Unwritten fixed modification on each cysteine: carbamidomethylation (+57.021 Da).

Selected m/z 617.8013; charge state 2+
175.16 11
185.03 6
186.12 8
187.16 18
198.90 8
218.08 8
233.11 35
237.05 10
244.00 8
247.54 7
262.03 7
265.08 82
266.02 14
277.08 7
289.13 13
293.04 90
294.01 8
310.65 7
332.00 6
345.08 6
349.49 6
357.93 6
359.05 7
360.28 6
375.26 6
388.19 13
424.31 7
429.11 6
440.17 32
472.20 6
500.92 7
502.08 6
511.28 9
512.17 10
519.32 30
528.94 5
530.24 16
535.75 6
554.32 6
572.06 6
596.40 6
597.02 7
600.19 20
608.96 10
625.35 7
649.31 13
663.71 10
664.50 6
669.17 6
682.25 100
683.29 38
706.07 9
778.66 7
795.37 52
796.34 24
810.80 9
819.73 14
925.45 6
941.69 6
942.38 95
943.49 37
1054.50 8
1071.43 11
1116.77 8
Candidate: YEFIYMVNR (confidence 99%)
Molecular formula: C58H83N13O15S; Calculated monoisotopic mass: 1233.5852 Da; Share of listed intensity explained: 61%; Bond coverage: 8 of 8; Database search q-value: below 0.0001; From protein: SLH domain-containing protein (HMPREF0389_00408, D6GS52); Position in protein: 122-130; Species: Filifactor alocis; Order not shown by the fragments: none
Assignments: y(5) (682.25) | y(7) (942.38) | b(2) (293.04) | a(2) (265.08) | y(6) (795.37) | y(5) M+1 (683.29) | y(7) M+1 (943.49) | b(3) (440.17) | y(4) (519.32) | y(6) M+1 (796.34) | y(2) (289.13) | y(3) (388.19) | y(8) (1071.43) | y(1) (175.16) | parent-H2O(2+) (608.96) | y(8)-NH3 (1054.50) | y(7)-NH3 (925.45)

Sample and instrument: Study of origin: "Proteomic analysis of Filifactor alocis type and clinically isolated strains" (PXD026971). Biological source: Filifactor alocis. Sample conditions: material: cells; medium: fastidious anaerobe agar; time: 3 days; extract: tryptic digest (PreOmics iST). The peptides result from digestion with trypsin. Run on Orbitrap Fusion, fragmented with HCD. Fragment tolerance: 0.5 m/z.